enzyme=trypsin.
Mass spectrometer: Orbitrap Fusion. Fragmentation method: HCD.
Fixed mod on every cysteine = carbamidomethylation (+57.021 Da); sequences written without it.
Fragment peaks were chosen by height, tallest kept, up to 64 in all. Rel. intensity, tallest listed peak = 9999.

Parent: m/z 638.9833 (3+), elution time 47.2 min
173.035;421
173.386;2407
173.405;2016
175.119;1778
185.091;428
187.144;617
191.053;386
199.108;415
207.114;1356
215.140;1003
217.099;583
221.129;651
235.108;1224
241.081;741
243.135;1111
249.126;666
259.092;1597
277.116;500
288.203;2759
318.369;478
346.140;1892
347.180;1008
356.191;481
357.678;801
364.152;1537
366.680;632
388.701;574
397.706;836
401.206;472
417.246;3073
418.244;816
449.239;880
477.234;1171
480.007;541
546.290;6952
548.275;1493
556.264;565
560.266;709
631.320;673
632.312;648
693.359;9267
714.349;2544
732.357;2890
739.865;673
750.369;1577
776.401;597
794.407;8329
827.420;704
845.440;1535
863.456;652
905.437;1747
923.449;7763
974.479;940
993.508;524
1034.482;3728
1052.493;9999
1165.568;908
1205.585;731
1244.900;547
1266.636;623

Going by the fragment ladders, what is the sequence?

From precursor m/z 638.9833 and charge 3+, the neutral mass comes to 1913.928 Da.

Series: y; read from: C-terminus; start: water plus a proton (19.018):
y1 175.119: +156.101 = R
y2 288.203: +113.084 = L/I
y3 417.246: +129.043 = E
y4 546.290: +129.044 = E
y5 693.359: +147.069 = F
y6 794.407: +101.048 = T
y7 923.449: +129.042 = E
y8 1052.493: +129.044 = E
y9 1165.568: +113.075 = L/I
y10 1266.636: +101.068 = T
Delta mass, final y ion to intact peptide (MH+): 648.30 = a gap, left open

Beginning at a proton (1.007), read the b ions from the N-terminus:
b2 235.108: +234.101 = possibly A + Y, or F + S, or H + P (order not shown)
b3 364.152: +129.044 = E
b4 477.234: +113.082 = L/I
b5 548.275: +71.041 = A
b7 750.369: +202.094 = possibly A + M, or T + T (order not shown)
b8 863.456: +113.087 = L/I

The complement of y 1266.636 lies 101.03 from b 548.275: T

What the steps support is [234.101]ELATTLEETFEELR; they leave the rest open. Leu and Ile weigh the same, so both are written L.

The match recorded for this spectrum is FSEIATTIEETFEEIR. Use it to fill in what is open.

FS weighs 234.100, for the gap of 234.101.
Peptide mass: 1913.926 Da (calculated).

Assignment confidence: 0.99
Assignments: 175.119 = y1, 288.203 = y2, 417.246 = y3, 546.290 = y4, 693.359 = y5, 347.180 = y5 2+, 794.407 = y6, 397.706 = y6 2+, 923.449 = y7, 1052.493 = y8, 1165.568 = y9, 1266.636 = y10, 776.401 = y13 2+, 235.108 = b2, 364.152 = b3, 477.234 = b4, 548.275 = b5, 750.369 = b7, 863.456 = b8, 388.701 = y6-H2O 2+, 905.437 = y7-H2O, 1034.482 = y8-H2O, 217.099 = b2-H2O, 346.140 = b3-H2O, 732.357 = b7-H2O, 845.440 = b8-H2O, 974.479 = b9-H2O, 207.114 = a2, 449.239 = a4, 187.144 = int(TI-CO), 215.140 = int(TI), 221.129 = int(TF-CO), 241.081 = int(EE-H2O), 243.135 = int(EI), 249.126 = int(TF), 259.092 = int(EE), 277.116 = int(FE), 401.206 = int(SEIA)